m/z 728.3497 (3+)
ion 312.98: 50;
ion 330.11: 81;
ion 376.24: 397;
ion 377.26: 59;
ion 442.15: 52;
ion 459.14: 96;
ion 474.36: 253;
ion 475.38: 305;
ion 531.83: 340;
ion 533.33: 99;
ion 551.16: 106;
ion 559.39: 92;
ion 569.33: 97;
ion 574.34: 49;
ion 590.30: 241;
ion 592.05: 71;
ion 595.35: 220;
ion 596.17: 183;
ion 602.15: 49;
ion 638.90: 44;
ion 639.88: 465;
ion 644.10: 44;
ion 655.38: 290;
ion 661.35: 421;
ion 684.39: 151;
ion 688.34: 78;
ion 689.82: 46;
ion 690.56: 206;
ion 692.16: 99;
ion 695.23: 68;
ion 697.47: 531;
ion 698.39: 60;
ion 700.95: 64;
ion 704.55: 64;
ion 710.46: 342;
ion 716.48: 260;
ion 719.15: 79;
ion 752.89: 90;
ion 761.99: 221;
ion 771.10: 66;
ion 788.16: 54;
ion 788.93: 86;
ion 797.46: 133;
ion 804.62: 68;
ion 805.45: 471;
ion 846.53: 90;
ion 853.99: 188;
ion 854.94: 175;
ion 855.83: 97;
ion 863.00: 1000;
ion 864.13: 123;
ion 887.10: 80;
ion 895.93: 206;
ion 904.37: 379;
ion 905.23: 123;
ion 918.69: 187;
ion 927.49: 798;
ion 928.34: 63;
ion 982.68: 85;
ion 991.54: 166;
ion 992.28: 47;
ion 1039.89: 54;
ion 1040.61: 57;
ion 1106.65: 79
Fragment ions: b3 330.11 | y1 376.24 | y1 13C 377.26 | b4-NH3 442.15 | b4 459.14 | y4^2 474.36 | y2 475.38 | b5 574.34 | y3 590.30 | y7^2 639.88 | b6 or y13^3 661.35 | y8-H2O^2 688.34 | y14^3 690.56 | y8^2 697.47 | y9^2 761.99 | b12^2 797.46 | y10^2 805.45 | y11-H2O^2 853.99 | y11^2 863.00 | b14^2 904.37 | y12-H2O^2 918.69 | y12^2 927.49 | y13-H2O^2 982.68 | y13^2 991.54 | b9 992.28
Candidates: {"NSQEDSEDSEDK[TMT6plex]DVK[TMT6plex]": "99%"}
Modifications: a TMT 6/10/11-plex tag on K12 and a TMT 6/10/11-plex tag on K15
Monoisotopic mass: 2182.0279 Da
Error: -0.3 ppm
Matched intensity: 61%
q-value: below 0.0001
From protein: Nuclear ubiquitous casein and cyclin-dependent kinase substrate 1 (NUCKS1, Q9H1E3)
Taxon: Homo sapiens
Observed mass: 2182.027 Da

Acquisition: Sampled organism(s): Homo sapiens. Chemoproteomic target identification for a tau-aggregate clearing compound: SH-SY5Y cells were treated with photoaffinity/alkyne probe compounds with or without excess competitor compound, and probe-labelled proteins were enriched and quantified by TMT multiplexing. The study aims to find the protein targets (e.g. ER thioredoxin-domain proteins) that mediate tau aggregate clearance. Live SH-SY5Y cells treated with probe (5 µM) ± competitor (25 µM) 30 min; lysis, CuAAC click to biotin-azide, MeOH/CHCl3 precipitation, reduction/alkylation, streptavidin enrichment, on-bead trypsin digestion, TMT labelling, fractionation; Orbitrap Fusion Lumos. Conditions of this sample: strain: SH-SY5Y; material: cell lysate; extract: streptavidin enrichment of probe-labelled proteins. Protease used: trypsin. MS/MS on Orbitrap Fusion Lumos, fragmentation by CID. Fragment tolerance: 0.5 m/z.